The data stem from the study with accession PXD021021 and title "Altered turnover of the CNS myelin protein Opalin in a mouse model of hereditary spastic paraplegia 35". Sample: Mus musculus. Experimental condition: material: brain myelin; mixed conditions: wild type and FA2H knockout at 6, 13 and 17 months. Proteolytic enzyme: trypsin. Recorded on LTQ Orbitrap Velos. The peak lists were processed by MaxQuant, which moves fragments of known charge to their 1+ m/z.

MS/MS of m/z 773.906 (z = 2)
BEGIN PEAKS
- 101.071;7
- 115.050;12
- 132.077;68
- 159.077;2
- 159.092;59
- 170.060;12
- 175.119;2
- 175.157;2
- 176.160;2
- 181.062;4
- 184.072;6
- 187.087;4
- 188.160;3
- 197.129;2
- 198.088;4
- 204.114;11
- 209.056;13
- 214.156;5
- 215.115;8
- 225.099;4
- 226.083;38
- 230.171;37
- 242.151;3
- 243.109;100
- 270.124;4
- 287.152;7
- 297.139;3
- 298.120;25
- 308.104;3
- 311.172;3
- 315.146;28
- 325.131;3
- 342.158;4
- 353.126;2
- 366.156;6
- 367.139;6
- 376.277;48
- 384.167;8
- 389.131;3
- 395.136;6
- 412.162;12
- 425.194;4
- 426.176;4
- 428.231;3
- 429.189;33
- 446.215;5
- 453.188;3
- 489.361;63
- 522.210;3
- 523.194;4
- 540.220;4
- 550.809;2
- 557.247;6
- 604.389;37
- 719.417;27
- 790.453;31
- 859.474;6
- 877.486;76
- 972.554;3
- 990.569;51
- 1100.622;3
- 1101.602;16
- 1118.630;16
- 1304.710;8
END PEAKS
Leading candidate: NQWQLSADDLK(tmt)
How sure: 99%
Calculated monoisotopic mass: 1545.7990 Da
Bonds covered: 9 of 10
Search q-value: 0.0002
Residues the ladder does not order: N1-Q2
What each peak is: 101.071 imm(Q); 159.077 int. SA; 159.092 imm(W); 214.156 int. QL-CO; 215.115 a2; 225.099 b2-H2O; 226.083 b2-NH3; 230.171 intact tag; 242.151 int. QL; 243.109 b2; 287.152 int. QW-CO; 315.146 int. QW; 376.277 y1; 389.131 int. SADD; 412.162 b3-NH3; 428.231 int. WQL; 429.189 b3; 489.361 y2; 540.220 b4-NH3; 550.809 y8-H2O 2+; 557.247 b4; 604.389 y3; 719.417 y4; 790.453 y5; 859.474 y6-H2O; 877.486 y6; 972.554 y7-H2O; 990.569 y7; 1100.622 y8-H2O; 1101.602 y8-NH3; 1118.630 y8; 1304.710 y9